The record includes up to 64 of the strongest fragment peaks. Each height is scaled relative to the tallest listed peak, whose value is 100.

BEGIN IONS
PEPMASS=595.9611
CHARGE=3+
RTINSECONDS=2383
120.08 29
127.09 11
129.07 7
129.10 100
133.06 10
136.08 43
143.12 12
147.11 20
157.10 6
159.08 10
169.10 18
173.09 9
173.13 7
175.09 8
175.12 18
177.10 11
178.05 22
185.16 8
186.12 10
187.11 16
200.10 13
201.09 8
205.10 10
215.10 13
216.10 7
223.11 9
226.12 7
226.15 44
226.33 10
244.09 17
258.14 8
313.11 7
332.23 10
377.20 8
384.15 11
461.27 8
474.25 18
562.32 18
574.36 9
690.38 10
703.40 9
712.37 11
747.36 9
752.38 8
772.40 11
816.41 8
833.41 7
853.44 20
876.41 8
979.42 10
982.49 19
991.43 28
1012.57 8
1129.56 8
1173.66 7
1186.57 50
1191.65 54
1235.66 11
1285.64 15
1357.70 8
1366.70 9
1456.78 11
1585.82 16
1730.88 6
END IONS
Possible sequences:
#1 VDQSAVGFEYQGKTEK, probability 99%
Molecular formula: C78H120N20O28
Theoretical neutral mass: 1784.8581 Da
Share of listed intensity explained: 39%
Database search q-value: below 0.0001
Neutral mass: 1784.861 Da
Fragment annotation: 120.08 -> imm F, 129.10 -> y1-H2O, 136.08 -> imm Y, 147.11 -> y1, 187.11 -> a2, 215.10 -> b2, 258.14 -> y2-H2O, 377.20 -> y3, 562.32 -> y5, 690.38 -> y6, 853.44 -> y7, 982.49 -> y8, 1129.56 -> y9, 1186.57 -> y10, 1285.64 -> y11
Probable second peptide in the scan: AQDEC[+57.0215]LPAMR [z=2] - 175.12 -> y1, 200.10 -> b2, 474.25 -> y4, 747.36 -> y6, 876.41 -> y7, 991.43 -> y8

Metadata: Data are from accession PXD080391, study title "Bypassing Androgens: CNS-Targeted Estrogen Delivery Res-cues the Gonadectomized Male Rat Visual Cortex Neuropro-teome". Organism(s): Rattus norvegicus. The sample: strain: Brown Norway; material: visual cortex. The proteins underwent trypsin digestion. Spectra from Orbitrap Exploris 480.